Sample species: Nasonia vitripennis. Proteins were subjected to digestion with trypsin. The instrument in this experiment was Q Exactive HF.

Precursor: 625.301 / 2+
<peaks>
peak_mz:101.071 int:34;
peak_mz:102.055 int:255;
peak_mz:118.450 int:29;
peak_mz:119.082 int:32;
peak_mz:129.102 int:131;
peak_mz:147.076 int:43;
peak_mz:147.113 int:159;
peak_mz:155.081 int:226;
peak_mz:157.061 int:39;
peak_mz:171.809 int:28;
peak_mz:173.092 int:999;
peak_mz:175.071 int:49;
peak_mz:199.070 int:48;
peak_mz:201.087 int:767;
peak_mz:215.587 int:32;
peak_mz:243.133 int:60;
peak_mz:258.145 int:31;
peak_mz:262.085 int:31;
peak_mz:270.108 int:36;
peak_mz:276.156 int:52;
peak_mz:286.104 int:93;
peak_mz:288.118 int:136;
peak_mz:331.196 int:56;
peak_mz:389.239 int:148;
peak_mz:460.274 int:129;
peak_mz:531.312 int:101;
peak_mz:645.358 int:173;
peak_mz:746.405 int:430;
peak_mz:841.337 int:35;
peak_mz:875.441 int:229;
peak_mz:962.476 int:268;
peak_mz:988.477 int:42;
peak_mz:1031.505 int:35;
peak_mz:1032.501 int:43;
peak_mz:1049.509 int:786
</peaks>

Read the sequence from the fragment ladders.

For the precursor at m/z 625.301 in charge state 2+, the neutral mass is 1248.587 Da.

y ions: C-terminus first, starting mass water plus a proton (19.018):
y1 147.113: +128.095 = K
y2 276.156: +129.043 = E
y3 389.239: +113.083 = L/I
y4 460.274: +71.035 = A
y5 531.312: +71.038 = A
y6 645.358: +114.046 = N
y7 746.405: +101.047 = T
y8 875.441: +129.036 = E
y9 962.476: +87.035 = S
y10 1049.509: +87.033 = S
Step from the final y ion to the whole peptide (MH+): 200.09 = maybe A + E; order not shown

b series, N-terminal residue first, counted from a proton (1.007):
b2 201.087: +200.080 = maybe A + E; order not shown
b3 288.118: +87.031 = S

Reading, N- to C-terminus: (200.080 Da)SSETNAALEK (unresolved stretches are given as masses). Mass does not tell L from I, so L stands for either.

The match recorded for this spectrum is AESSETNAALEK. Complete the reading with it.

200.080 = AE (calculated 200.080)
Its calculated mass is 1248.583 Da, and the precursor gives 1248.587.

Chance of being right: 99%
Peaks accounted for:
- 147.113: y1
- 276.156: y2
- 389.239: y3
- 460.274: y4
- 531.312: y5
- 645.358: y6
- 746.405: y7
- 875.441: y8
- 962.476: y9
- 1049.509: y10
- 201.087: b2
- 288.118: b3
- 129.102: y1-H2O
- 258.145: y2-H2O
- 1031.505: y10-H2O
- 270.108: b3-H2O
- 173.092: a2
- 147.076: internal-SS-CO
- 157.061: internal-SS-H2O
- 175.071: internal-SS
- 243.133: internal-LE
- 102.055: imm. E
- 1032.501: y10-H2O M+1